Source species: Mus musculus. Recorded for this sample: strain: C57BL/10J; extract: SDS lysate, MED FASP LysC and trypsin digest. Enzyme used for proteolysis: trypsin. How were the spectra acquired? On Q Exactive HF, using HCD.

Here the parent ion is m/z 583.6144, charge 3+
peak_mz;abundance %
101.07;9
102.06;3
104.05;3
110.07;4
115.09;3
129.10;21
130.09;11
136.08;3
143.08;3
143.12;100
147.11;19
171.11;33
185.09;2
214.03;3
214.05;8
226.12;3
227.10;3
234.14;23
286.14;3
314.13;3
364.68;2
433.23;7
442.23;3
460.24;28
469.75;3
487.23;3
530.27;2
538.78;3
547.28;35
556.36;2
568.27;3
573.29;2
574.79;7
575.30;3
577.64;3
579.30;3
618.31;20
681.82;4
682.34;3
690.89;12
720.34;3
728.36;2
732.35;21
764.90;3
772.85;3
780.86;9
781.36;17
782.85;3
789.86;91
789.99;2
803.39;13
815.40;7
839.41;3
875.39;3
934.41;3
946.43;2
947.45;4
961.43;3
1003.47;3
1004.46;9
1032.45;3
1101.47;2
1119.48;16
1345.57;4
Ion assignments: 147.11 is y1 +K; 234.14 is y2 +S; 460.24 is y4 +PE; 547.28 is y5 +S; 618.31 is y6 +A; 803.39 is y8 +GQ; 934.41 is y9 +M; 681.82 is y13++; 732.35 is y14++ +T; 789.86 is y15++ +D; 839.41 is y16++ +V; 171.11 is b2 +AV; 286.14 is b3 +D; 728.36 is b7; 364.68 is b7++; 815.40 is b8 +S; 946.43 is b9 +M; 1003.47 is b10 +G; 129.10 is y1-H2O; 130.09 is y1-NH3; 442.23 is y4-H2O; 780.86 is y15-H2O++; 781.36 is y15-NH3++; 143.12 is a2; 185.09 is int. SP; 227.10 is int. PE; 314.13 is int. SPE; 487.23 is int. DTNR; 101.07 is imm. Q; 102.06 is imm. E; 104.05 is imm. M
Leading candidate: AVDTNRASMGQASPESK
Est. probability: 99%
Modified residues: none
Monoisotopic mass: 1747.8159 Da
Precursor mass error: +3.1 ppm
Share of listed intensity explained: 79%
Bond coverage: 13 of 16
Organism: Mus musculus
Measured neutral mass: 1747.821 Da